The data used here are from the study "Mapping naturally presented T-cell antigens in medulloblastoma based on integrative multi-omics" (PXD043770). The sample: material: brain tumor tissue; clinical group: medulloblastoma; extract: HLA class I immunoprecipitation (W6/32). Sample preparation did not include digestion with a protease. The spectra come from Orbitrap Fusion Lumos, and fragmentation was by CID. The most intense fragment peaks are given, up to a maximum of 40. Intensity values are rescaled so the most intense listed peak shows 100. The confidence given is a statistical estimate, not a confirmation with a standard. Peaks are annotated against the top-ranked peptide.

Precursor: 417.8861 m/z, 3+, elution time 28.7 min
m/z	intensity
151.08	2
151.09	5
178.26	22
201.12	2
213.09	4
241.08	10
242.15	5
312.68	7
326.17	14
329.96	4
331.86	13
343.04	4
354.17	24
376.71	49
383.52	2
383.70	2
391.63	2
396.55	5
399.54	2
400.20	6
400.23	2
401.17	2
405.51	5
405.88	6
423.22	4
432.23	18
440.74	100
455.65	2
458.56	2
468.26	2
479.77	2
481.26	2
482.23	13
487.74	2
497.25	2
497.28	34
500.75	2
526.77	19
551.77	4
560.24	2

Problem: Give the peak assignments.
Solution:
b2-H2O: 241.08
y2-H2O: 242.15
y5 2+: 312.68
y8 3+: 331.86
b3-H2O: 354.17
y6 2+: 376.71
b6-H2O 2+: 383.70
y7-NH3 2+: 432.23
y7 2+: 440.74
y4: 468.26
b4-H2O: 482.23
b8-H2O 2+: 487.74
y8 2+: 497.28
b9-H2O 2+: 551.77

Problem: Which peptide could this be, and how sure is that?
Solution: EEIQQRAHQI (99%)